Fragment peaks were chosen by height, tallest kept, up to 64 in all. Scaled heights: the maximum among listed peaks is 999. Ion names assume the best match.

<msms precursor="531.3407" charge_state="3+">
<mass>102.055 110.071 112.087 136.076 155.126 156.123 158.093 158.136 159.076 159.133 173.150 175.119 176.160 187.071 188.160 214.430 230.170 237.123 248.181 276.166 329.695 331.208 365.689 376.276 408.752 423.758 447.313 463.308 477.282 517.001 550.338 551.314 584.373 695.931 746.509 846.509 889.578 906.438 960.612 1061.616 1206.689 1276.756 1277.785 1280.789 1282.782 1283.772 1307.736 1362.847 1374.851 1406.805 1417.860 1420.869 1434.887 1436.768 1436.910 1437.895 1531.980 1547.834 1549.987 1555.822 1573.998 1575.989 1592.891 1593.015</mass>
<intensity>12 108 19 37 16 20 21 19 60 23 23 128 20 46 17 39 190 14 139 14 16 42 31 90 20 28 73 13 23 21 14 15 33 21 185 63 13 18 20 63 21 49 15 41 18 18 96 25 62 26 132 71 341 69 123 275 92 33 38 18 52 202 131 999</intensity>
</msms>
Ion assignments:
m/z 175.12: y(1) +R
m/z 746.51: y(4) +LTK[TMT6plex]
m/z 846.51: b(4)
m/z 423.76: b(4)++
m/z 158.09: y(1)-NH3
m/z 112.09: imm. R-NH3
m/z 230.17: intact tag
Proposed peptides: {"[TMT6plex]-SGK[TMT6plex]DLTK[TMT6plex]R": "leaning"}

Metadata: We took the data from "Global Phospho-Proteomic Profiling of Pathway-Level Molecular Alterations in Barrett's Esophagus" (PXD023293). Sample species: Homo sapiens. Experimental condition: material: esophageal biopsy; multiplexed: Barrett's esophagus, paired adjacent normal and non-Barrett's control biopsies. Protease for the digest: trypsin. The instrument in this experiment was Q Exactive HF-X. Fragments with a clear isotope pattern were recalculated as singly charged ions.